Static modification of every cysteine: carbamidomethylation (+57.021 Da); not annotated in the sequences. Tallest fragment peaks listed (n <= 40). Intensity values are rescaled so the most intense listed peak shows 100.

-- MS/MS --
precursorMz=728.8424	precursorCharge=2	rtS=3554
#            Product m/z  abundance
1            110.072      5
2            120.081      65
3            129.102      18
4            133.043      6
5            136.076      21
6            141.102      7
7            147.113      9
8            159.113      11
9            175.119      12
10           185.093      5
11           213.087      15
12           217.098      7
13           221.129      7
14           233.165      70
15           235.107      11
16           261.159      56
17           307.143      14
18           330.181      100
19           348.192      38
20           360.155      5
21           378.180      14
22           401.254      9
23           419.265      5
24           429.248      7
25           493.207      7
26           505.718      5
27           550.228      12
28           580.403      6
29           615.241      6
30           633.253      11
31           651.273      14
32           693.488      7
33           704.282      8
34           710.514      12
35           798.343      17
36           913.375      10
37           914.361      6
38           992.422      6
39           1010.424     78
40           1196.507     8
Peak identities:
m/z 120.081: F immonium
m/z 129.102: y1-18
m/z 133.043: C(cam) immonium
m/z 147.113: y1
m/z 185.093: int PD-28
m/z 213.087: int PD
m/z 217.098: int FS-18
m/z 233.165: a2
m/z 235.107: int FS
m/z 261.159: b2
m/z 307.143: y2
m/z 330.181: b3-18
m/z 348.192: b3
m/z 360.155: int PDF
m/z 378.180: y3
m/z 429.248: b4-18
m/z 493.207: y4
m/z 505.718: y9^2+
m/z 550.228: y5
m/z 633.253: int PDFTGD
m/z 651.273: y6
m/z 798.343: y7
m/z 913.375: y8
m/z 992.422: y9-18
m/z 1010.424: y9
Sequences that fit:
  LFSVPDFTGDACK (0.99)
Chemical formula: C65H97N15O21S
Mass error: -0.1 ppm
Explained intensity: 82%
Bond coverage: 11 of 12
Protein: Major vault protein (RRG08_024695, A0AAE0YF41)
Location: 556-568
Organism: Elysia crispata
Observed mass: 1455.670 Da
Order not fixed by the main ion series: L1-F2

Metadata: Sampled organism(s): Elysia crispata. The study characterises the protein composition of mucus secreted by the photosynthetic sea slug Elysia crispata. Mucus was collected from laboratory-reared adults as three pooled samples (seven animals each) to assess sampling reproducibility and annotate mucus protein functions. Sample conditions: material: mucus; time: adult. Proteolysis was carried out with trypsin. Fragmentation by HCD; spectra measured on Q Exactive.